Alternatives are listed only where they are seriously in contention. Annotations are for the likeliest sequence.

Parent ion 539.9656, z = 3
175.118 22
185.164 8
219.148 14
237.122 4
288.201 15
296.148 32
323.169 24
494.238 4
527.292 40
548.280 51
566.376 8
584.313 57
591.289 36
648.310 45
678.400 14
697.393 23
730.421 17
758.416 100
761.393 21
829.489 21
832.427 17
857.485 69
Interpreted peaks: {"175.118": "y1", "296.148": "y5^2+", "323.169": "b5^2+", "494.238": "y4", "527.292": "y10-17^2+", "548.280": "b4", "584.313": "y6-64", "591.289": "y5", "648.310": "y6", "697.393": "y7-64", "730.421": "a6", "758.416": "b6", "761.393": "y7", "829.489": "a7", "857.485": "b7"}
ID: RDYLPLVLGPTAM[Oxidation]R (prob. 80%); RDYLPLVLGP[Oxidation]TAMR (prob. 20%)
The doubt is over which residue is modified.
Measured neutral mass: 1616.875 Da

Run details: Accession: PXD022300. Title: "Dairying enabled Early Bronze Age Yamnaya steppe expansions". Ancient dental calculus from individuals of the western Eurasian steppe, from the Eneolithic to the Late Bronze Age, was analysed by shotgun palaeoproteomics. The aim was to detect dietary milk proteins and their animal source, and to test whether dairying began at the start of the Early Bronze Age. Each run is one individual's calculus extract. Sample details: organism: Homo sapiens; material: dental calculus (ancient). Cleaved with trypsin. Source instrument: Q Exactive HF.